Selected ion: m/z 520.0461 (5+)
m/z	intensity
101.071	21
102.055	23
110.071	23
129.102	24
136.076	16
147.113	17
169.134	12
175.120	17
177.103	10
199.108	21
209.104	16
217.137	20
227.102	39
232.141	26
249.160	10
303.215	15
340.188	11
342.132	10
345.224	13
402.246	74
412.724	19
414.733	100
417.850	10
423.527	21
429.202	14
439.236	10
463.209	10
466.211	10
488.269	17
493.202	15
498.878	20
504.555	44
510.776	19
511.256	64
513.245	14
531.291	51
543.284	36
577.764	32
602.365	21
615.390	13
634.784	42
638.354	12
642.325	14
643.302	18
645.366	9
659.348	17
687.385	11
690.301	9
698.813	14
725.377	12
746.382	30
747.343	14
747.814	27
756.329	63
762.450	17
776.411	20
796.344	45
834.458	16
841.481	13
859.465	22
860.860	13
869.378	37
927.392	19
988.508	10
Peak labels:
402.246 → y4
756.329 → b13^2
531.291 → y5
796.344 → b14-NH3^2
504.555 → b13^3
634.784 → b11^2
227.102 → internal PE
869.378 → b15^2
543.284 → y10^2
577.764 → b10^2
746.382 → y7
747.814 → b13-NH3^2
232.141 → y2
110.071 → immonium H
102.055 → immonium E
859.465 → y8
101.071 → immonium Q
423.527 → b11^3
199.108 → internal PE-CO
659.348 → y6
175.120 → y1
209.104 → b2
698.813 → b12^2
642.325 → y6-NH3
513.245 → b9^2
345.224 → y3
860.860 → b15-NH3^2
340.188 → internal PEL
342.132 → internal DPE
466.211 → b12^3
988.508 → y9
690.301 → b12-NH3^2
Best hit: HAEKDRSNSENQDPELSQEGLGR (confidence 0.99)
Mods: none | Calculated monoisotopic mass: 2595.1909 Da | Precursor error: +1.2 ppm | Intensity explained: 58% | Backbone bonds with an ion: 15 of 22 | Taxon: Cellulophaga lytica | Stretches of unproven order: H1-A2, E3-S9

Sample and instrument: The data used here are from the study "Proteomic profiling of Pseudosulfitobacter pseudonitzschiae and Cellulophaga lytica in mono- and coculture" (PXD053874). The study covers Cellulophaga lytica and Pseudosulfitobacter pseudonitzschiae. The sample: material: cells from agar colonies; medium: RMAR agar (1.2% agar). Protein cleavage by trypsin. Setup: Orbitrap Exploris 480, HCD.